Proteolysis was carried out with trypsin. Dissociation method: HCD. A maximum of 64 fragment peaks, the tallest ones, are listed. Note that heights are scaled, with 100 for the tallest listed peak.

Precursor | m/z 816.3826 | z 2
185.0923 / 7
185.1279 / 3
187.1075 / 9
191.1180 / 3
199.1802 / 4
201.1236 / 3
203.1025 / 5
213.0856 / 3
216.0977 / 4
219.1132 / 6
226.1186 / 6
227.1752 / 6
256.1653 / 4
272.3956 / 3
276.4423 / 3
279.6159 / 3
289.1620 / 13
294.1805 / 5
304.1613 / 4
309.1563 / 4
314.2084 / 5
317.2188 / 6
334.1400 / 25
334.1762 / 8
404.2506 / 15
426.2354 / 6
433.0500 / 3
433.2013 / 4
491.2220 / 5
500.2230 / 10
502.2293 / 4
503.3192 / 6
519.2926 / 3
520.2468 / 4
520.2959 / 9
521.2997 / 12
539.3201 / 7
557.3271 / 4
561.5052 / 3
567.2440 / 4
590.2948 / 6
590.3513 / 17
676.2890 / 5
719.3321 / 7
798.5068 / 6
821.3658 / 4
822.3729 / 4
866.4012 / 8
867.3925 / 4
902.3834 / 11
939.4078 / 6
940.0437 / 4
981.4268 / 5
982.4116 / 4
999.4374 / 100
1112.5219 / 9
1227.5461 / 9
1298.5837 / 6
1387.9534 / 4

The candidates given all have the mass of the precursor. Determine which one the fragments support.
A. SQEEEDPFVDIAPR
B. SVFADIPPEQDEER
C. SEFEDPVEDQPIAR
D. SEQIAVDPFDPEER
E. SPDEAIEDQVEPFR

B
Totals of matched b and y ions: 1 for A, 11 for B, 0 for C, 2 for D and 1 for E.

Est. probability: 99%
Identified fragments:
999.44,y8
334.14,int FAD
902.38,y7
500.22,y8^2+
1112.52,y9
1227.55,y10
187.11,b2
334.18,b3
1298.58,y11
219.11,int FA
981.43,y8-18
676.29,y5
491.22,y8-18^2+
982.41,y8-17
433.20,y3
304.16,y2
502.23,b5-18
567.24,int PPEQD
191.12,int FA-28